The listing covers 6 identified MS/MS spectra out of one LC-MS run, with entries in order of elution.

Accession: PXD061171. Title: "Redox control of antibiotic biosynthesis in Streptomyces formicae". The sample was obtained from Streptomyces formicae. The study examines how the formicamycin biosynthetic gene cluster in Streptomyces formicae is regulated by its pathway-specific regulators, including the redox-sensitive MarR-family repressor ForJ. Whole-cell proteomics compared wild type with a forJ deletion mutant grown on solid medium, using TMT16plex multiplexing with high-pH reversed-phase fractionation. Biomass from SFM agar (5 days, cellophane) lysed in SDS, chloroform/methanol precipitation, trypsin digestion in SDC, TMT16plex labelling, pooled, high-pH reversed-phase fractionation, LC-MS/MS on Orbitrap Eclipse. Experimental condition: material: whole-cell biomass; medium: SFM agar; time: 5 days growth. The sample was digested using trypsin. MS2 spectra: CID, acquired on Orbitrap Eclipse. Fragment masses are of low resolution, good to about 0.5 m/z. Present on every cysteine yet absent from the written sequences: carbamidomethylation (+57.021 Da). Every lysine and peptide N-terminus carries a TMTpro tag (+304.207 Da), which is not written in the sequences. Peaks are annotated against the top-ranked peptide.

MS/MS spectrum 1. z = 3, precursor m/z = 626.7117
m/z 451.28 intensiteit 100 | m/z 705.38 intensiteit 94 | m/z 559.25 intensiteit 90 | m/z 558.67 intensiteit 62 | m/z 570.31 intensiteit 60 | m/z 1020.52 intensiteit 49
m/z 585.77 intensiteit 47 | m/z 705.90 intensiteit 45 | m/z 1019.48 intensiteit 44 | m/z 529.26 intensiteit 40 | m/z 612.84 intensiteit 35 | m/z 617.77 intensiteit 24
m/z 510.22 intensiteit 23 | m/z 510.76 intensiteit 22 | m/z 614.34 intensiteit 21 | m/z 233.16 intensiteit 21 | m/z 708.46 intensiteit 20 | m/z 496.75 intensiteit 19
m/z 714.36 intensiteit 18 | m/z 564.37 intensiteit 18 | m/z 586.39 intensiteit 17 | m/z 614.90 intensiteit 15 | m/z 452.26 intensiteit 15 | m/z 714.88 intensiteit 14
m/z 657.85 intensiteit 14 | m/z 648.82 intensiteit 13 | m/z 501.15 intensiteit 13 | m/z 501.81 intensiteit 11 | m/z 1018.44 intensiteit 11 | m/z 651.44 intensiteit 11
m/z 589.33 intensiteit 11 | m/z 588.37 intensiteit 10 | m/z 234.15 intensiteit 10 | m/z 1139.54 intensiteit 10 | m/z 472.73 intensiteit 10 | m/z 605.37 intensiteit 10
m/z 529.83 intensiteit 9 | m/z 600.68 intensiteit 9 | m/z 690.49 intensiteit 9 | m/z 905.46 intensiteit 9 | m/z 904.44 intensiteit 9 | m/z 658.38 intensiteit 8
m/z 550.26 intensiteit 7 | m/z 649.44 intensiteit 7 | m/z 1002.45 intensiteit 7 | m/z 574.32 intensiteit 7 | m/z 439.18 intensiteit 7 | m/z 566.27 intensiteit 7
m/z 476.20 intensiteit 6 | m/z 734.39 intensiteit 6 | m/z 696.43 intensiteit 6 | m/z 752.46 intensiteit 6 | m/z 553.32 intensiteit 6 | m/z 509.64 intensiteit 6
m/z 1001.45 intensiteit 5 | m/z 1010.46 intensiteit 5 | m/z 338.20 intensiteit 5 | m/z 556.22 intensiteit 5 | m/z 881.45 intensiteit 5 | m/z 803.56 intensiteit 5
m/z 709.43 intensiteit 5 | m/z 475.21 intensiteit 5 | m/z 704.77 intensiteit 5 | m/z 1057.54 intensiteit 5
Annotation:
451.28	y1
564.37	y2
651.44	y3
708.46	y4
734.39	b4
472.73	b6 2+
1057.54	b7
529.26	b7 2+
585.77	b8 2+
614.34	b9 2+
657.85	b10 2+
714.36	b11 2+
690.49	y4-H2O
588.37	b3-H2O
605.37	b9-H2O 2+
648.82	b10-H2O 2+
705.38	b11-H2O 2+
452.26	y1 13C
709.43	y4 13C
Match: DADQPLLLGSIK
Match probability: 0.90
Runners-up: none in contention
Modifications: only the fixed ones
Chemical formula: C72[13C]14H146N16[15N]4O25
Mass error: +0.7 ppm
Neutral mass: 1877.113 Da

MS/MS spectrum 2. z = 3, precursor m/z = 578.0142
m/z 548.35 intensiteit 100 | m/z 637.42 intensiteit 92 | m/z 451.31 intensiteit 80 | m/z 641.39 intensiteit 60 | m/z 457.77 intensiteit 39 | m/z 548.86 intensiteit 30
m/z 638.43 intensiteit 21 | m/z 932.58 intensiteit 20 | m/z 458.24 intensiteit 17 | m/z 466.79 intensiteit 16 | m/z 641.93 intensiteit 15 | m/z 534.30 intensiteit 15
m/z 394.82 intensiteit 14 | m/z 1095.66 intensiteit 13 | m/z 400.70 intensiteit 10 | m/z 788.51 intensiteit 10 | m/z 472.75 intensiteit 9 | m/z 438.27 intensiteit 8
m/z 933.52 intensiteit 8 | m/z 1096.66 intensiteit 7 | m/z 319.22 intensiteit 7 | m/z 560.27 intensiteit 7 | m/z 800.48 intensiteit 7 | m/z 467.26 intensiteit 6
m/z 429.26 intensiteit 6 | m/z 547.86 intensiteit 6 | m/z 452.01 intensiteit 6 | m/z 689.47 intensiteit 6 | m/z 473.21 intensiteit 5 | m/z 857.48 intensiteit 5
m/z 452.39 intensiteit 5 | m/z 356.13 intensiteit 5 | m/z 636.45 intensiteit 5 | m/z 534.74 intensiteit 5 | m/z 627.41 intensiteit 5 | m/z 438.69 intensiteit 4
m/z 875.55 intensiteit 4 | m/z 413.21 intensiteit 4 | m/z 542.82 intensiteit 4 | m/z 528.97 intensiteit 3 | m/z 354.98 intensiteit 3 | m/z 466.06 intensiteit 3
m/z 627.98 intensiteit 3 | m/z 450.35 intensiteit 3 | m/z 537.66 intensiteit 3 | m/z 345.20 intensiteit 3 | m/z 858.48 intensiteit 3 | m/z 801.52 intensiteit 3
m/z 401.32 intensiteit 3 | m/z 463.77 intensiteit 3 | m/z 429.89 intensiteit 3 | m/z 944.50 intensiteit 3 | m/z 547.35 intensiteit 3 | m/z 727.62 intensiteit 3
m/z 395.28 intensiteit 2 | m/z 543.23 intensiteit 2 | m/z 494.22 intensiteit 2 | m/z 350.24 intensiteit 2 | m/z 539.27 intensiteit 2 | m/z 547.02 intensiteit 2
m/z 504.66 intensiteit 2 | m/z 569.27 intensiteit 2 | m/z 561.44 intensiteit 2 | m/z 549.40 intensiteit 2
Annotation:
451.31	y1
637.42	y2
800.48	y3
400.70	y3 2+
857.48	y4
944.50	y5
472.75	y5 2+
689.47	b4
788.51	b5
394.82	b5 2+
875.55	b6
438.27	b6 2+
932.58	b7
466.79	b7 2+
1095.66	b8
548.35	b8 2+
641.39	b9 2+
457.77	b7-H2O 2+
638.43	y2 13C
801.52	y3 13C
858.48	y4 13C
933.52	b7 13C
1096.66	b8 13C
Match: AITVVSGYWK
Match probability: 0.99
Runners-up: none in contention
Modifications: only the fixed ones
Chemical formula: C70[13C]14H132N14[15N]4O20
Mass error: -0.5 ppm
Neutral mass: 1731.021 Da

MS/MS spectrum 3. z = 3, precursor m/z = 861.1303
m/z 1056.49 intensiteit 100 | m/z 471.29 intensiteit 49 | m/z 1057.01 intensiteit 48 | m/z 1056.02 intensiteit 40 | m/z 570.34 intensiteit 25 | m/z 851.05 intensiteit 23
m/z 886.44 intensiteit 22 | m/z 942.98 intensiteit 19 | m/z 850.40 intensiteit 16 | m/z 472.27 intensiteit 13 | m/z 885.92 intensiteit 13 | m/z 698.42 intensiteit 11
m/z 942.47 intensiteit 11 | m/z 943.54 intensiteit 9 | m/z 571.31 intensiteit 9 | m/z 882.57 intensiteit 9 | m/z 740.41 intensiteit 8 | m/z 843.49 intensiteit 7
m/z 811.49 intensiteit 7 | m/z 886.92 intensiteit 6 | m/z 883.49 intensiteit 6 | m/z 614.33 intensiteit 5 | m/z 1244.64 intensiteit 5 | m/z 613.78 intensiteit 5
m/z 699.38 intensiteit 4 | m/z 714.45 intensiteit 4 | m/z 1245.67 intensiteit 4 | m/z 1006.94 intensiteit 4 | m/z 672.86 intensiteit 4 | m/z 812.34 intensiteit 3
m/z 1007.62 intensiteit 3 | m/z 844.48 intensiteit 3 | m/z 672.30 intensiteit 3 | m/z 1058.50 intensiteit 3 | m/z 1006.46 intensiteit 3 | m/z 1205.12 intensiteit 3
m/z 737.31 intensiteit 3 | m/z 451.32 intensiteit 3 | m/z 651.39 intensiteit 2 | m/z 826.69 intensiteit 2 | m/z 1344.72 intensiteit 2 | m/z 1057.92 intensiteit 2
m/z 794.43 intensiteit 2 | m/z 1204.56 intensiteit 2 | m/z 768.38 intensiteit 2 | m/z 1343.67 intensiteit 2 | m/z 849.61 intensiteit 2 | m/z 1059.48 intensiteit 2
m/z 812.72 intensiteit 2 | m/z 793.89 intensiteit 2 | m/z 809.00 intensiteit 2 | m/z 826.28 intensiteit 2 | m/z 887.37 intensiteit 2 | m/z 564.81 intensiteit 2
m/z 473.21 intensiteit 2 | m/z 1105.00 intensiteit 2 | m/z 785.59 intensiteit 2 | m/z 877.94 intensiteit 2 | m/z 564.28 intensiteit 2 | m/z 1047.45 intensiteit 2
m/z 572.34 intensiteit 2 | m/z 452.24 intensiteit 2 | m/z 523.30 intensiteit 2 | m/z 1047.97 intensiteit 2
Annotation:
471.29	y5
570.34	y6
698.42	y7
811.49	y8
882.57	y9
886.44	b5
1058.50	b7
1244.64	b9
1343.67	b10
850.40	b13 2+
885.92	b14 2+
942.98	b15 2+
1056.49	b17 2+
472.27	y5 13C
571.31	y6 13C
699.38	y7 13C
812.34	y8 13C
883.49	y9 13C
1059.48	b7 13C
1245.67	b9 13C
Match: TYTTDTASVVENIALQVPAGAR
Match probability: 0.90
Runners-up: none in contention
Modifications: only the fixed ones
Chemical formula: C106[13C]7H186N28[15N]2O38
Mass error: -1.1 ppm
Neutral mass: 2580.369 Da

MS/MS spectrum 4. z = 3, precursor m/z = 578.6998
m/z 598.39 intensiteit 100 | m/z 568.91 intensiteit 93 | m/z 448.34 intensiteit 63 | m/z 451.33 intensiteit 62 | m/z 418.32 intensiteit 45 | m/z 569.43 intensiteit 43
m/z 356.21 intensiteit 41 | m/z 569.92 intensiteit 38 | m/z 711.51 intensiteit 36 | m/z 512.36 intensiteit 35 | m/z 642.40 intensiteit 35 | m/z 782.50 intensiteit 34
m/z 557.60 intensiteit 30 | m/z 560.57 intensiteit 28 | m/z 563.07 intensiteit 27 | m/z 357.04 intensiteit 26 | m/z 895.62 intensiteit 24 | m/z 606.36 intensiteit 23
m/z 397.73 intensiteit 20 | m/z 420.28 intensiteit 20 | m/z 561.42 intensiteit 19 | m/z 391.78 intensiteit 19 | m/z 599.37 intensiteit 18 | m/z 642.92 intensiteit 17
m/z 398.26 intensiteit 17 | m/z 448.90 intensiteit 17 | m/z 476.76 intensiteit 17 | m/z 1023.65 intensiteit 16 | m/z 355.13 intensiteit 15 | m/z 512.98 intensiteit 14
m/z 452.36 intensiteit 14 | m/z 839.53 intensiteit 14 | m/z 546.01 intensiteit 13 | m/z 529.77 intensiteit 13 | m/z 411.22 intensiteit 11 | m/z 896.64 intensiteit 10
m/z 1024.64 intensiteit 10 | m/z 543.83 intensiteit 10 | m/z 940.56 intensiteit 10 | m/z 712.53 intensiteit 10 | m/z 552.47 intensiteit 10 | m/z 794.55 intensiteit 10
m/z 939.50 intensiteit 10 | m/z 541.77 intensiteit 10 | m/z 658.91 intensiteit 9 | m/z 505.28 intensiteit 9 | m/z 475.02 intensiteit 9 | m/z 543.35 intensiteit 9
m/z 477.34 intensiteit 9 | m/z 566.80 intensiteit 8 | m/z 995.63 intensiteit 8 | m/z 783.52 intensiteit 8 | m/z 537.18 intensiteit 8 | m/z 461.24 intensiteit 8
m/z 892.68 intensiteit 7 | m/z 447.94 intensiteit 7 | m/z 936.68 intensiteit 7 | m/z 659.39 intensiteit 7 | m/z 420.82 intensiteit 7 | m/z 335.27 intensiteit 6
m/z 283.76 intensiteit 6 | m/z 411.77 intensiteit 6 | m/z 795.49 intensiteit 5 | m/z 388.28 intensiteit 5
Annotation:
451.33	y1
598.39	y2
711.51	y3
356.21	y3 2+
839.53	y4
420.28	y4 2+
476.76	y5 2+
658.91	y9 2+
418.32	b1
335.27	b4 2+
782.50	b5
391.78	b5 2+
895.62	b6
448.34	b6 2+
1023.65	b7
512.36	b7 2+
568.91	b8 2+
642.40	b9 2+
452.36	y1 13C
599.37	y2 13C
712.53	y3 13C
783.52	b5 13C
896.64	b6 13C
1024.64	b7 13C
Match: LPGPLLQLM[+15.9949]K
Match probability: 0.99
Runners-up: none in contention
Modifications: oxidation on M9
Chemical formula: C68[13C]14H142N14[15N]4O19S
Mass error: +0.3 ppm
Neutral mass: 1733.078 Da

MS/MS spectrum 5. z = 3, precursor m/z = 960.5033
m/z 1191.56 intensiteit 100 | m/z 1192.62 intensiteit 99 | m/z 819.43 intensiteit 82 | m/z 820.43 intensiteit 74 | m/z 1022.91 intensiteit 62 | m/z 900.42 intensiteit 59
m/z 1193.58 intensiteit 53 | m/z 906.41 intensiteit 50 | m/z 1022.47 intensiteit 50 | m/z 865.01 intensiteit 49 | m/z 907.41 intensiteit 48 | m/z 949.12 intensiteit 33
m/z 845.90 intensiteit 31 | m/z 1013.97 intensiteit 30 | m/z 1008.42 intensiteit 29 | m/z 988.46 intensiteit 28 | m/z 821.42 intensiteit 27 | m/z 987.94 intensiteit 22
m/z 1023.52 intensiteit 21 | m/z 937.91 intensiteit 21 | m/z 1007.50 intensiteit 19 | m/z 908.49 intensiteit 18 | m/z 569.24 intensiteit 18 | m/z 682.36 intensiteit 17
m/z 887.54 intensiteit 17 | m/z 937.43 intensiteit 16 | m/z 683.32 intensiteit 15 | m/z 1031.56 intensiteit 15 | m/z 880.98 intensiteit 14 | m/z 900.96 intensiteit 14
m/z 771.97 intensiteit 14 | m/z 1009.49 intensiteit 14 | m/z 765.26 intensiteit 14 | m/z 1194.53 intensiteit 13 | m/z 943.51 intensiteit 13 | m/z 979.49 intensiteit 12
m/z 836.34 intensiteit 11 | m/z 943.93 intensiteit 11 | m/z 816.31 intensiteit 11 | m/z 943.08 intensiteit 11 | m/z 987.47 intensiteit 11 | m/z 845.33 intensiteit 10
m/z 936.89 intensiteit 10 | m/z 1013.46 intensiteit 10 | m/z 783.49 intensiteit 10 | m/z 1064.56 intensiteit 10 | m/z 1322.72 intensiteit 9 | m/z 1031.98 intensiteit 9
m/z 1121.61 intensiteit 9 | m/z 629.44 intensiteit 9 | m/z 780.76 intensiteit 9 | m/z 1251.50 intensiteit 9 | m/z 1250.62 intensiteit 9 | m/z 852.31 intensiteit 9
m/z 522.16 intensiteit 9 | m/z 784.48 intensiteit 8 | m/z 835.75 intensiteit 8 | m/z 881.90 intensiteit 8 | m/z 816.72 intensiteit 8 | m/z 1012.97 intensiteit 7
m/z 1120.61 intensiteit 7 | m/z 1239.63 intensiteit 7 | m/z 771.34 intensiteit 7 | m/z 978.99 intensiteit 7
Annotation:
522.16	y4
819.43	y7
906.41	y8
1007.50	y9
1120.61	y10
845.33	y16 2+
1191.56	b8
780.76	b12 2+
936.89	b15 2+
987.47	b16 2+
771.34	b12-H2O 2+
Match: DLSSDQLQPGTLAELTSPSLFAER
Match probability: 0.90
Runners-up: none in contention
Modifications: only the fixed ones
Chemical formula: C119[13C]7H204N30[15N]2O44
Mass error: -0.1 ppm
Neutral mass: 2878.488 Da

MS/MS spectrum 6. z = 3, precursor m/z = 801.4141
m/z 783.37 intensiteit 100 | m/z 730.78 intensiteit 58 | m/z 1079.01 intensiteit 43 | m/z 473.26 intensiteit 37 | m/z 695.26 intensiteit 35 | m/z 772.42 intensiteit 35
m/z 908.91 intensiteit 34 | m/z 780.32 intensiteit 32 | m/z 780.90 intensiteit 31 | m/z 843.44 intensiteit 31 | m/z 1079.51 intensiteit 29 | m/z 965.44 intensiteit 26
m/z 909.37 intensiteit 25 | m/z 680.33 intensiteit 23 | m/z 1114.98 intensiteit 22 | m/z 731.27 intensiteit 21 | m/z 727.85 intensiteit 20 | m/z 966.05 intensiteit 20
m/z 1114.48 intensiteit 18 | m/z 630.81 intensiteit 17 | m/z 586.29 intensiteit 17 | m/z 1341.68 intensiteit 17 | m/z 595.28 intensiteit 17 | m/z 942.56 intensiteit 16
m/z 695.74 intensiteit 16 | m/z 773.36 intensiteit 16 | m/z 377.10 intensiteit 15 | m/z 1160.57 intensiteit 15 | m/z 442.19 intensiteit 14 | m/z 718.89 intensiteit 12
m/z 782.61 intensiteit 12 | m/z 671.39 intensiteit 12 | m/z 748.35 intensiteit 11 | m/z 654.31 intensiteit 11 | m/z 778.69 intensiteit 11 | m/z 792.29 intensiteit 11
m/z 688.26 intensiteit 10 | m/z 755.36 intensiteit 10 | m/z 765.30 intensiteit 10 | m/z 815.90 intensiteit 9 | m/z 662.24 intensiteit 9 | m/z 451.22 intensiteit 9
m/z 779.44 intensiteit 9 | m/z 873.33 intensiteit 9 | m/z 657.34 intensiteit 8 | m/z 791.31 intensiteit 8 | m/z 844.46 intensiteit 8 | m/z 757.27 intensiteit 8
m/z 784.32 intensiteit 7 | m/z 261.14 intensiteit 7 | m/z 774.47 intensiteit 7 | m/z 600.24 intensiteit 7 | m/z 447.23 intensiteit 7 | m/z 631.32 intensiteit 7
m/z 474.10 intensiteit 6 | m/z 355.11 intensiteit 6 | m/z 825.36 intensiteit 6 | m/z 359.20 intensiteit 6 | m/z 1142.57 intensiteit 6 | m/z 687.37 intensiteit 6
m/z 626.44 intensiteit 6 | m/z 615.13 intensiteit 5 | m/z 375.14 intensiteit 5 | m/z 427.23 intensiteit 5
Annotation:
359.20	y3
473.26	y4
586.29	y5
657.34	y6
772.42	y7
843.44	y8
942.56	y9
1142.57	y11
595.28	b7 2+
630.81	b8 2+
695.26	b9 2+
730.78	b10 2+
780.32	b11 2+
815.90	b12 2+
873.33	b13 2+
908.91	b14 2+
965.44	b15 2+
1079.01	b17 2+
1114.98	b18 2+
825.36	y8-H2O
755.36	y7-NH3 or y15-H2O 2+
474.10	y4 13C
773.36	y7 13C
844.46	y8 13C
Match: FYPYANEAEAVADALNLAR
Match probability: 0.90
Runners-up: none in contention
Modifications: only the fixed ones
Chemical formula: C103[13C]7H165N25[15N]2O33
Mass error: -1.4 ppm
Neutral mass: 2401.220 Da